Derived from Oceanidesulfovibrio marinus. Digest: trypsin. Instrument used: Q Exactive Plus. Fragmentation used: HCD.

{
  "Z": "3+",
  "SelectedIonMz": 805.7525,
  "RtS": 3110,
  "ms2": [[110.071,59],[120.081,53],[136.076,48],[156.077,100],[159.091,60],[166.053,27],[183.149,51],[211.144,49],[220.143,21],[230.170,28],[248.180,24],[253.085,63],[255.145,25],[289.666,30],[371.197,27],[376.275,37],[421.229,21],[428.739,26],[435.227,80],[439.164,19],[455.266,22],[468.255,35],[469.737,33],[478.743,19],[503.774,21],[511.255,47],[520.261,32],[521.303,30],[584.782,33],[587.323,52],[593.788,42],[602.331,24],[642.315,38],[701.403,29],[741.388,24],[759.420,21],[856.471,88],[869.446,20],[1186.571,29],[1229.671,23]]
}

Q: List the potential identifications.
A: (tmt)-GPHGYQSTEPIYPPFLFVH [0.99]

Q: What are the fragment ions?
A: y1 (156.077), y2 (255.145), y6 (759.420), y7 (856.471), y7^2 (428.739), y10 (1229.671), b3 (521.303), b4^2 (289.666), b5 (741.388), b5^2 (371.197), b6 (869.446), b6^2 (435.227), b7^2 (478.743), b9 (1186.571), b9^2 (593.788), b10^2 (642.315), b7-18^2 (469.737), b8-18^2 (520.261), b9-18^2 (584.782), int. PI-28 (183.149), int. PI (211.144), int. PPFL (455.266), int. PPFLF (602.331), int. PPFLFV (701.403), immonium H (110.071), immonium F (120.081), immonium Y (136.076), intact tag (230.170)

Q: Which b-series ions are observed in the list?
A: b3, b4, b5, b6, b7, b9 and b10.

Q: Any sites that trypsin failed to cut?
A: Missed cleavages: none.